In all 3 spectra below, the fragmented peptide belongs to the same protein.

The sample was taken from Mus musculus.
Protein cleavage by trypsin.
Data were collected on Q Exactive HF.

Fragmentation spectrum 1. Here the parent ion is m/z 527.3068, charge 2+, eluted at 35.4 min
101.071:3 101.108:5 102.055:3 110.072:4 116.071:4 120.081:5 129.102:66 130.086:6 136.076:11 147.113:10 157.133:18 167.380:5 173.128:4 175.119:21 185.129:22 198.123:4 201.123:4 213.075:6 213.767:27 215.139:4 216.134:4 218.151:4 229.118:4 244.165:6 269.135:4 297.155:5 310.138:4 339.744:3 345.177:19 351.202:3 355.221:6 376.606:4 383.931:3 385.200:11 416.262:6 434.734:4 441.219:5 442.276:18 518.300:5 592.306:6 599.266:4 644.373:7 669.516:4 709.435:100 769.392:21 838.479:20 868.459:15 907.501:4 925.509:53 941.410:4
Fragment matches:
175.119: y1 +R
442.276: y4 +GPL
709.435: y7 +PAV
355.221: y7++
838.479: y8 +E
925.509: y9 +S
216.134: b2 +KS
345.177: b3 +E
907.501: y9-H2O
198.123: b2-H2O
101.108: a1
518.300: precursor-H2O++
102.055: immonium E
Putative peptide: KSEPAVGPLR
Chance of being right: 99%
Close rivals: none close

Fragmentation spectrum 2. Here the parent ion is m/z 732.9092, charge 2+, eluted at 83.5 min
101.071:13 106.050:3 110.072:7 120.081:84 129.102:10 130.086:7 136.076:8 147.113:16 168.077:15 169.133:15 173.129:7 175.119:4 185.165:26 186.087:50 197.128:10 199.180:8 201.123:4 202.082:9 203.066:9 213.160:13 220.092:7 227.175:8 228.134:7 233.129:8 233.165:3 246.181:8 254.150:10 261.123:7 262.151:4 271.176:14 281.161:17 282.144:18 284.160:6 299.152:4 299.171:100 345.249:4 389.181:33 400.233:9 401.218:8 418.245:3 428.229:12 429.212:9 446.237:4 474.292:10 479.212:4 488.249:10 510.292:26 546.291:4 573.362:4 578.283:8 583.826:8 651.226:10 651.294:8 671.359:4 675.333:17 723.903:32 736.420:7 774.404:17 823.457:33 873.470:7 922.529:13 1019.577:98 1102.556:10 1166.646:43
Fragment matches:
147.113: y1 +K
246.181: y2 +V
345.249: y3 +V
474.292: y4 +E
573.362: y5 +V
736.420: y6 +Y
823.457: y7 +S
922.529: y8 +V
1019.577: y9 +P
510.292: y9++
1166.646: y10 +F
583.826: y10++
186.087: b2 +QG
299.171: b3 +I
446.237: b4 +F
129.102: y1-H2O
130.086: y1-NH3
168.077: b2-H2O
281.161: b3-H2O
282.144: b3-NH3
428.229: b4-H2O
429.212: b4-NH3
1102.556: b10-H2O
101.071: a1
271.176: a3
418.245: a4
723.903: precursor-H2O++
169.133: internal PV-CO
197.128: internal PV
284.160: internal PVS
479.212: internal SYVE
546.291: internal PVSYV
675.333: internal PVSYVE
120.081: immonium F
136.076: immonium Y
Putative peptide: QGIFPVSYVEVVK
Chance of being right: 99%
Close rivals: none close

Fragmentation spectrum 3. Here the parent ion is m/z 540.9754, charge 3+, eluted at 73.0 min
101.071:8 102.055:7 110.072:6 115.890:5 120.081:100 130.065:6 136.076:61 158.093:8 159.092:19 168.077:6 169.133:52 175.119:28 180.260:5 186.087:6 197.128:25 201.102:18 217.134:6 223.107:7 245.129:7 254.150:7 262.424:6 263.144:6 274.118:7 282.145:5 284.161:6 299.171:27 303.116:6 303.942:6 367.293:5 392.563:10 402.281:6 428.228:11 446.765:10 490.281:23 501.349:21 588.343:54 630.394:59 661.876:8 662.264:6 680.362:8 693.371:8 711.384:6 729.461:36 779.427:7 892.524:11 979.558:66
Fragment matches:
175.119: y1 +R
402.281: y3 +VK
501.349: y4 +V
630.394: y5 +E
729.461: y6 +V
892.524: y7 +Y
446.765: y7++
979.558: y8 +S
490.281: y8++
588.343: y10++ +PV
661.876: y11++ +F
186.087: b2 +QG
299.171: b3 +I
168.077: b2-H2O
282.145: b3-NH3
428.228: b4-H2O
711.384: b7-H2O
101.071: a1
158.093: a2
169.133: internal PV-CO
197.128: internal PV
217.134: internal FP-CO
245.129: internal FP
284.161: internal PVS
102.055: immonium E
120.081: immonium F
136.076: immonium Y
Putative peptide: QGIFPVSYVEVVKR
Chance of being right: 99%
Close rivals: none close

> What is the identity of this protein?
Sorbin and SH3 domain-containing protein 2 (Sorbs2, Q3UTJ2).

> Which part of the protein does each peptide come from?
KSEPAVGPLR (338-347), QGIFPVSYVEVVK (1066-1078), QGIFPVSYVEVVKR (1066-1079).

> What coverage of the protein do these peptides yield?
That is 24 of 1180 residues, so 2%.